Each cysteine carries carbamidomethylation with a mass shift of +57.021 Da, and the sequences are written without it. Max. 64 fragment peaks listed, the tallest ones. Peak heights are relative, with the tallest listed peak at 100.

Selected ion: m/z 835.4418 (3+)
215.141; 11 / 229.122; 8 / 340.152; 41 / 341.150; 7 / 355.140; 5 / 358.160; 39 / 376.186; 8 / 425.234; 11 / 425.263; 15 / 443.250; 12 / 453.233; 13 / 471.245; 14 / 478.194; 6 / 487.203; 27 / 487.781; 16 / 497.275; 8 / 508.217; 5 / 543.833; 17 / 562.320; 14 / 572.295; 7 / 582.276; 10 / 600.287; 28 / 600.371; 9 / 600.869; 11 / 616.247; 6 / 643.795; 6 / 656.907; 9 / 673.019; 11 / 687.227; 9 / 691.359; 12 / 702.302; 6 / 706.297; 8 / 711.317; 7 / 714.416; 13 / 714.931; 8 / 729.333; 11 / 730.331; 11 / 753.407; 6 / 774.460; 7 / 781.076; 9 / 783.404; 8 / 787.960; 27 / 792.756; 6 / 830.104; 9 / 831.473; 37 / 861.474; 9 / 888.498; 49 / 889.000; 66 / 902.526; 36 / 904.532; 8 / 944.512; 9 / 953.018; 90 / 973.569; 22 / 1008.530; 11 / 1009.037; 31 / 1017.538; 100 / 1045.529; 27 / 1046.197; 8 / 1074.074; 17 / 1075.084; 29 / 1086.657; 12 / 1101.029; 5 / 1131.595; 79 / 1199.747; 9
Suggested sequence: EIDLEENSFDIILAGAVLHHLR (very high)
Mods: none
Monoisotopic mass: 2503.3071 Da
Precursor mass error: -1.4 ppm
Intensity explained: 78%
Backbone bonds with an ion: 16 of 21
Observed mass: 2503.304 Da
Matched peaks:
a2+ 215.14
b3-H2O+ 340.15
b3+ 358.16
int. FDI 376.19
y3+ 425.26
y8-NH3++ 443.25
b4-H2O+ 453.23
b4+ 471.25
int. ENSF 478.19
int. DLEE 487.20
y10++ 543.83
y4+ 562.32
a5+ 572.30
b5-H2O+ 582.28
b5+ 600.29
y11++ 600.37
y11++ 13C 600.87
y12++ 656.91
b6-H2O+ 711.32
y13++ 714.42
b6+ 729.33
y6+ 774.46
y14++ 787.96
y15++ 831.47
y16++ 888.50
y16++ 13C 889.00
y8+ 902.53
y17-NH3++ 944.51
y17++ 953.02
y9+ 973.57
y18-H2O++ 1008.53
y18-NH3++ 1009.04
y18++ 1017.54
y19++ 1074.07
y10+ 1086.66
y20++ 1131.60
y11+ 1199.75

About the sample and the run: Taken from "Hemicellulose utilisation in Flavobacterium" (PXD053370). Source organism: Flavobacterium sp. F52. Sample details: strain: DSM2064 (UW101); material: whole cells; medium: minimal A medium with xyloglucan. The proteins had been digested by trypsin. Instrument = Orbitrap Fusion.